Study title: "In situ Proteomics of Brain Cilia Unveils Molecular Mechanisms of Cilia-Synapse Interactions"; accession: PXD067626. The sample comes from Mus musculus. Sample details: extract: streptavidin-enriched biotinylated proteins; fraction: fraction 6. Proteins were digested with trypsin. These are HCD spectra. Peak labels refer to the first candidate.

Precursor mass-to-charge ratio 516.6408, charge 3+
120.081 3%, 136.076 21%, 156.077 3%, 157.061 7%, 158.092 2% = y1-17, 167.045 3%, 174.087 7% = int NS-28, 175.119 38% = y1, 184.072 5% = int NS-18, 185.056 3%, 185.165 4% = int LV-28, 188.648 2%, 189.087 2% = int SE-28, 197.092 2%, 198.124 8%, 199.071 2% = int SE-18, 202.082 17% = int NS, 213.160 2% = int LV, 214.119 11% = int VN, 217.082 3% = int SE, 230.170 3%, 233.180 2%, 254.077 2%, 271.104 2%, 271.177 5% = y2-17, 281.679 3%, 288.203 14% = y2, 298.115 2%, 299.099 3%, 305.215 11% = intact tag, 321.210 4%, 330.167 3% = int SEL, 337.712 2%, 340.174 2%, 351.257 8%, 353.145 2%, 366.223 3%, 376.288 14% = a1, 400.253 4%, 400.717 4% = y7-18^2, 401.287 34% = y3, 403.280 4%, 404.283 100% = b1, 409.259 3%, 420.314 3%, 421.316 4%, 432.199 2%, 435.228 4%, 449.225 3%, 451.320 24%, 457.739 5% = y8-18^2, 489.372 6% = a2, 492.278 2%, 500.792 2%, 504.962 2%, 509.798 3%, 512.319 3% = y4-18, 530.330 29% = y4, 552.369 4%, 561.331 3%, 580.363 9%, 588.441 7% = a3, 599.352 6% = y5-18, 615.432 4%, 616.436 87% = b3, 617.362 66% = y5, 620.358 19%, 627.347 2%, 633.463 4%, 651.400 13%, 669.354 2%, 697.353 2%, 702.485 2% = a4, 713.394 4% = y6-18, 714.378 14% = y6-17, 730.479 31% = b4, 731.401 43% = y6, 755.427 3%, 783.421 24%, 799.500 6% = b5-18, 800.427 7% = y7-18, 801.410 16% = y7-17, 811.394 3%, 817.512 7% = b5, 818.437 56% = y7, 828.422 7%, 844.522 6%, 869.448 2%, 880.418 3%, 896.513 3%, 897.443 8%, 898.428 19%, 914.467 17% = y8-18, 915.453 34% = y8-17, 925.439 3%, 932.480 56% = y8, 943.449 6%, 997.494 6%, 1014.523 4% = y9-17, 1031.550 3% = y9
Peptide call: [+304.2071]-VLVNSNSELIR [0.99]
Modifications: a TMTpro tag on the N-terminus
Molecular formula: C61[13C]7H119N17[15N]2O21
Calculated mass: 1546.9003 Da
Share of listed intensity explained: 72%
Observed mass: 1546.901 Da
Residues the ladder does not order: none